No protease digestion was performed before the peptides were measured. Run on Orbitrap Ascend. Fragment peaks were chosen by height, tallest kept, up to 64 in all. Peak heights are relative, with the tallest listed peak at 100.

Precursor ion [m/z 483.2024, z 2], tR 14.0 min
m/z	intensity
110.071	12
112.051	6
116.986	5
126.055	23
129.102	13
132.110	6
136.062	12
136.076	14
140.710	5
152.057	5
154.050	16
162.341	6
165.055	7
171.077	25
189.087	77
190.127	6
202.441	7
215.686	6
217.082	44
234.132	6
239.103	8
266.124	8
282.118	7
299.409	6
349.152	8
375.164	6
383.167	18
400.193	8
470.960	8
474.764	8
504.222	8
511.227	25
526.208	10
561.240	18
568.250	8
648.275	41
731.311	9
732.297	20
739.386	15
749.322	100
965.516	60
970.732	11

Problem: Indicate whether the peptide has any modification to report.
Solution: No, there is none to report.

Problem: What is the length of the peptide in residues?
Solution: Residues: 9.

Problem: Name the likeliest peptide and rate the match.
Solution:
1. SETSGHQGY 99%

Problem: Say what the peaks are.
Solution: 110.071: imm(H), 136.076: imm(Y), 189.087: a2, 217.082: b2, 239.103: y2, 266.124: int. HQ, 282.118: int. SGH, 349.152: y3-H2O, 375.164: y7^2, 383.167: int. TSGH, 504.222: y4, 561.240: y5, 648.275: y6, 731.311: y7-H2O, 732.297: y7-NH3, 749.322: y7

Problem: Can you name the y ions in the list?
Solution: y2, y4, y5, y6 and y7.